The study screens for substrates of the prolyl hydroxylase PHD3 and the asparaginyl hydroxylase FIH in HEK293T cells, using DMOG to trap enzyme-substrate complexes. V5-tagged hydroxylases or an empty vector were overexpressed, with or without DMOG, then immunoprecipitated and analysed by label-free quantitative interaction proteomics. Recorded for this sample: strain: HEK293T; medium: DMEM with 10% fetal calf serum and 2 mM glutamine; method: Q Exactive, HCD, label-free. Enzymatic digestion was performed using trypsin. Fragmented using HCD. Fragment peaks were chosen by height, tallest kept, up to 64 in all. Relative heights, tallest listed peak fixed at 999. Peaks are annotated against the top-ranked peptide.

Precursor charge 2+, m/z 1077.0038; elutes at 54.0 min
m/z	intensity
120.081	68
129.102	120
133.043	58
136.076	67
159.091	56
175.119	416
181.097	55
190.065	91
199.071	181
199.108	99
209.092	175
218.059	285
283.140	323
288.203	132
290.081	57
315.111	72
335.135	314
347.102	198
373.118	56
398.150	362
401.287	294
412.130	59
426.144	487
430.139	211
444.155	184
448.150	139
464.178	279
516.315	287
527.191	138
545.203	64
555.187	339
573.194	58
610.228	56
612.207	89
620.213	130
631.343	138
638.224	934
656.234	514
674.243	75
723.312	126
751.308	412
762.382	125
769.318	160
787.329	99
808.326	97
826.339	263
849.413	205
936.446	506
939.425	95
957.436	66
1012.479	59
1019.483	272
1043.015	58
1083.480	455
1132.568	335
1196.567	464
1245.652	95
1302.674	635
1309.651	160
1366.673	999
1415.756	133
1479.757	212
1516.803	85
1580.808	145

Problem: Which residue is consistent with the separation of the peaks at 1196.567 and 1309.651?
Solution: The gap equals 113.084 and corresponds to leucine or isoleucine (L/I), which has a residue mass of 113.084.

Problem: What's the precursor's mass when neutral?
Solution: M = (m/z − 1.00728) × 2 = 2151.993 Da.

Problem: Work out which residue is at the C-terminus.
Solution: R, arginine.

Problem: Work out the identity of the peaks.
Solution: 175.119 -> y(1) +R | 288.203 -> y(2) +I | 401.287 -> y(3) +L | 516.315 -> y(4) +D | 631.343 -> y(5) +D | 762.382 -> y(6) +M | 849.413 -> y(7) +S | 936.446 -> y(8) +S | 1083.480 -> y(9) +M(ox) | 1196.567 -> y(10) +L | 1309.651 -> y(11) +L | 1366.673 -> y(12) +G | 1479.757 -> y(13) +I | 1580.808 -> y(14) +T | 1012.479 -> y(18)^2 | 444.155 -> b(4) | 573.194 -> b(5) +E | 674.243 -> b(6) +T | 787.329 -> b(7) +I | 957.436 -> b(9) +GL | 1019.483 -> y(9)-CH4SO | 1132.568 -> y(10)-CH4SO | 1245.652 -> y(11)-CH4SO | 1302.674 -> y(12)-CH4SO | 1415.756 -> y(13)-CH4SO | 1516.803 -> y(14)-CH4SO | 209.092 -> b(2)-H2O | 426.144 -> b(4)-H2O | 555.187 -> b(5)-H2O | 656.234 -> b(6)-H2O | 769.318 -> b(7)-H2O | 826.339 -> b(8)-H2O | 939.425 -> b(9)-H2O | 199.108 -> a(2) | 545.203 -> a(5) | 190.065 -> int. GC(cam)-CO | 218.059 -> int. GC(cam) | 290.081 -> int. C(cam)E | 315.111 -> int. PGC(cam) | 347.102 -> int. GC(cam)E | 448.150 -> int. GC(cam)ET | 133.043 -> C(cam) immonium

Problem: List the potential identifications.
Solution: EPGC(cam)ETIGLLM(ox)SSMDDLIR
Confidence in the match: 99%

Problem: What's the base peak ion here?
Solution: That's y(12) at m/z 1366.673, in other words the last 12 residues (GLLMSSMDDLIR), charge 1+.

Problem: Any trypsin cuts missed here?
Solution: Zero missed sites.

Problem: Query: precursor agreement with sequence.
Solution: The calculated m/z is 1076.9998, so the error is +3.7 ppm.

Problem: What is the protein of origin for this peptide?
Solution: Egl nine homolog 1 (EGLN1, Q9GZT9), residues 263 to 281.